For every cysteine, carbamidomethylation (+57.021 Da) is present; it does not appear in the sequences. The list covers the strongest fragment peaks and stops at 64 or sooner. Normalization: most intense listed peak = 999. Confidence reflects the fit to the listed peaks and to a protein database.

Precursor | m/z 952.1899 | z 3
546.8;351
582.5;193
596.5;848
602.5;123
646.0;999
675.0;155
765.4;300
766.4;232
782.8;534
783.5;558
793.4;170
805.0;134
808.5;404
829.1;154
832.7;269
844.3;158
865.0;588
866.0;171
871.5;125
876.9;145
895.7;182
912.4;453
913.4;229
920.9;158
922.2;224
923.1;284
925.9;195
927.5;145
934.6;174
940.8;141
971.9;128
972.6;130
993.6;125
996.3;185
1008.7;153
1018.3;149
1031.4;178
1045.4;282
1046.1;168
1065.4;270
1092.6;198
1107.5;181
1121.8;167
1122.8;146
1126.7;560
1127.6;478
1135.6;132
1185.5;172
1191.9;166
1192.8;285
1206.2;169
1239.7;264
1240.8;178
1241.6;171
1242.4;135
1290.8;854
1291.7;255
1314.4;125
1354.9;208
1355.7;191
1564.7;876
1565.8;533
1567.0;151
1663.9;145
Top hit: LSDDKVVHVVVVPDLLDVFYDLVQK
ID confidence: 99%
Could also be: none close
Formula: C133H212N30O39; Monoisotopic mass: 2853.5528 Da; Precursor error: -1.7 ppm; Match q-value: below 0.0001; Observed mass: 2853.548 Da; Residues whose order the peaks leave open: L1-V9, P13-L15, D17-V18, D21-Q24
Identified fragments:
* 546.8 = b10^2
* 596.5 = b11^2
* 602.5 = y5
* 646.0 = b12^2
* 765.4 = y6
* 782.8 = y13^2
* 808.5 = b15^2
* 832.7 = y14^2
* 865.0 = b16^2
* 912.4 = y7
* 913.4 = y7 iso1
* 993.6 = b9
* 1092.6 = b10
* 1126.7 = y9
* 1127.6 = y9 iso1
* 1239.7 = y10
* 1240.8 = y10 iso1
* 1290.8 = b12 or b23^2
* 1354.9 = b24^2
* 1564.7 = y13
* 1565.8 = y13 iso1
* 1663.9 = y14

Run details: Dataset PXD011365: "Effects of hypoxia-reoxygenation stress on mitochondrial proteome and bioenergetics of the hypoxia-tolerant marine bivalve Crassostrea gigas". Derived from Magallana gigas. Experimental condition: material: gill mitochondria; extract: phosphoprotein-enriched mitochondrial proteins. The protease here was trypsin. The fragment scans are low resolution (about ±0.5 m/z).